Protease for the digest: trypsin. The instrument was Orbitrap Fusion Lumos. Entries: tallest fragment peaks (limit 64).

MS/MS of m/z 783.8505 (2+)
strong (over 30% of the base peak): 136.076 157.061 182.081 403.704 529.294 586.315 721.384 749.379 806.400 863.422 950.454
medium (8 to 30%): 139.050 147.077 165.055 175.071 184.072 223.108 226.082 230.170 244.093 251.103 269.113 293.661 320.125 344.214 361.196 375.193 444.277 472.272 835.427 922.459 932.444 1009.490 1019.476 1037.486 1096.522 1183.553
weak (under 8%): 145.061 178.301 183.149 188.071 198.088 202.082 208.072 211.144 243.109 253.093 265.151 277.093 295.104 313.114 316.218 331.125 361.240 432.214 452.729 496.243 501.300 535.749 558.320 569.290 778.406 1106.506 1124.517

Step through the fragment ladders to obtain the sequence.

In neutral form, the 2+ precursor at m/z 783.8505 has a mass of 1565.686 Da.

The b ions, taken from the N-terminus, build up from a proton (1.007):
b1 344.214: +343.207 = N with the terminal +229.16
b2 472.272: +128.058 = Q
b3 529.294: +57.022 = G
b4 586.315: +57.021 = G
b5 749.379: +163.064 = Y
b6 806.400: +57.021 = G
b7 863.422: +57.022 = G
b8 950.454: +87.032 = S
b9 1037.486: +87.032 = S
b10 1124.517: +87.031 = S
Step from the last b ion to MH+ less water: 424.17 = an unassigned stretch

So far the sequence reads [TMT6plex]-NQGGYGGSSS[424.17 Da], with masses in place of the unread parts.

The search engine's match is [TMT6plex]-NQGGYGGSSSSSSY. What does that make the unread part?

SSSY accounts for the 424.17 gap (calc. 424.159).
The whole peptide comes to 1565.680 Da, against 1565.686 measured.

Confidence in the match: 99%
Peak assignments: 182.081 = y1; 269.113 = y2; 344.214 = b1; 472.272 = b2; 529.294 = b3; 586.315 = b4; 749.379 = b5; 806.400 = b6; 863.422 = b7; 950.454 = b8; 1037.486 = b9; 1124.517 = b10; 251.103 = y2-H2O; 569.290 = b4-NH3; 932.444 = b8-H2O; 1019.476 = b9-H2O; 1106.506 = b10-H2O; 316.218 = a1; 444.277 = a2; 501.300 = a3; 558.320 = a4; 721.384 = a5; 778.406 = a6; 835.427 = a7; 922.459 = a8; 1009.490 = a9; 1096.522 = a10; 145.061 = int. GS; 147.077 = int. SS-CO; 157.061 = int. SS-H2O; 175.071 = int. SS; 184.072 = int. GGS-H2O; 202.082 = int. GGS; 243.109 = int. QGG; 136.076 = immonium Y; 230.170 = tag ion